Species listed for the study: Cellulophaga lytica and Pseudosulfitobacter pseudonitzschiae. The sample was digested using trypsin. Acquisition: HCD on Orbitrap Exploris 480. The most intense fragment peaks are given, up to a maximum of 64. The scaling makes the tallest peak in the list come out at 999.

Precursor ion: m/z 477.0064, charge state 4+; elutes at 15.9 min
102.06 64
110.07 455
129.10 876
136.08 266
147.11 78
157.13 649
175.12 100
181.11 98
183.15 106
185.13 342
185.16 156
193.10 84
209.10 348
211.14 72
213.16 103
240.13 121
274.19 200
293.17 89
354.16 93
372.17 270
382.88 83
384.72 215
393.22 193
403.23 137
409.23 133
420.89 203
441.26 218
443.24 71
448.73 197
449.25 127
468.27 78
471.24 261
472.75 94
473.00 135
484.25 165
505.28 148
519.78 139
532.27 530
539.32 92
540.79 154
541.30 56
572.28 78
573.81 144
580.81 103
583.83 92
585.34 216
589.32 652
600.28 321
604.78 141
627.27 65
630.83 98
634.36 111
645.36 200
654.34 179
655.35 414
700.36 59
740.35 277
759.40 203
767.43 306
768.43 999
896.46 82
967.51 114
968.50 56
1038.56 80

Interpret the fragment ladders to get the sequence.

Precursor m/z = 477.0064, charge = 4+, neutral mass = 1903.996 Da.

The y ladder begins at 19.018 (water plus a proton) and is read from the C-terminus:
y1 175.12: +156.10 = R
y2 274.19: +99.07 = V
y3 403.23: +129.04 = E
y4 532.27: +129.04 = E
y5 645.36: +113.09 = L/I
y6 759.40: +114.04 = N
y7 896.46: +137.06 = H
Going from the last y ion to the whole peptide (MH+): 1008.54 = a gap, left open

The b-ion series, read from the N-terminus, with a start of 1.007 (one proton):
b2 209.10: +208.09 = tentatively A + H, order unknown
b3 372.17: +163.07 = Y
b4 471.24: +99.07 = V
b5 600.28: +129.04 = E

b 600.28 plus y 896.46 differs from the neutral mass plus two protons by 409.27 = a gap, left open

Reading, N- to C-terminus: <208.09>YVE<409.27>HNLEEVR (unresolved stretches are given as masses). I and L are not distinguished.

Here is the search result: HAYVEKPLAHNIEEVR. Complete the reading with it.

HA weighs 208.096, for the gap of 208.09.
KPLA weighs 409.269, for the gap of 409.27.
Whole peptide: calculated 1903.990 Da, measured 1903.996.

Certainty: 0.99
Peak assignments:
y1 175.12
y2 274.19
y3 403.23
y4 532.27
y5 645.36
y6 759.40
y7 896.46
y7^2 448.73
y8^2 484.25
y9^2 540.79
y10^2 589.32
y10^3 393.22
y13^2 767.43
b2 209.10
b3 372.17
b4 471.24
b5 600.28
b9^2 505.28
b10^2 573.81
b10^3 382.88
b11^2 630.83
b11^3 420.89
y10-17^2 580.81
b3-18 354.16
a2 181.11
a4 443.24
a5 572.28
p-17^4 472.75
internal LA-28 157.13
internal PL-28 183.15
internal LA 185.13
internal PL 211.14
Imm-E 102.06
Imm-H 110.07
Imm-Y 136.08